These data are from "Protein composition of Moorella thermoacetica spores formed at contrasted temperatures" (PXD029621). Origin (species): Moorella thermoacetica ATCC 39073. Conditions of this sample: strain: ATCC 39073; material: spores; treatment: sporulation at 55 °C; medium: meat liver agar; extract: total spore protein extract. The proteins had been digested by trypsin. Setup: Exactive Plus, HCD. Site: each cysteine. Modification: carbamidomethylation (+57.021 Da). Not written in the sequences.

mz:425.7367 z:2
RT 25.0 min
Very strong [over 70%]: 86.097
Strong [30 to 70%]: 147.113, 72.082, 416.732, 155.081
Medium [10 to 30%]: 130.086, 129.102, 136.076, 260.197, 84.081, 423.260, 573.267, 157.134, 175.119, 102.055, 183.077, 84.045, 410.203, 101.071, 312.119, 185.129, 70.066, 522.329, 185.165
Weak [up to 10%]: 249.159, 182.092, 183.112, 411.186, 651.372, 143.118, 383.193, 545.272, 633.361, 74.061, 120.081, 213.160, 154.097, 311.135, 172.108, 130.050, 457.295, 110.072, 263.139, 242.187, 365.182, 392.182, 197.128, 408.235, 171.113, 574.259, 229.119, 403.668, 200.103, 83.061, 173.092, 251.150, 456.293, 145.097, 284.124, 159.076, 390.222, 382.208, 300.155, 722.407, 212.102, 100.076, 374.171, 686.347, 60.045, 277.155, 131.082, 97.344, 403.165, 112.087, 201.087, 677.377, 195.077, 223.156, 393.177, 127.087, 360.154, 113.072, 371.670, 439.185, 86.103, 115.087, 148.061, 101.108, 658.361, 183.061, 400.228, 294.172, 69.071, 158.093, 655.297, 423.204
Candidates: {"QAEVYIK": "99%"}
Modified residues: none
Matched intensity: 70%
Cleavages seen: 6 of 6
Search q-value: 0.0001
Neutral mass: 849.459 Da
Identified fragments:
y1+	147.113
y2+	260.197
y3+	423.260
y4+	522.329
y5+	651.372
y6+	722.407
b2+	200.103
y1-H2O+	129.102
y1-NH3+	130.086
y2-H2O+	242.187
y5-H2O+	633.361
b2-H2O+	182.092
b2-NH3+	183.077
b3-H2O+	311.135
b3-NH3+	312.119
b4-H2O+	410.203
b4-NH3+	411.186
b5-H2O+	573.267
b6-H2O+	686.347
a1+	101.071
a2+	172.108
precursor-H2O++	416.732
internal AE-CO	173.092
internal AE	201.087
internal EV	229.119
internal YI-CO	249.159
internal VY	263.139
internal YI	277.155
internal AEV	300.155
internal EVY-H2O	374.171
internal EVY	392.182
immonium V	72.082
immonium E-H2O	84.045
immonium K-NH3	84.081
immonium L/I	86.097
immonium K	101.108
immonium E	102.055
immonium Y	136.076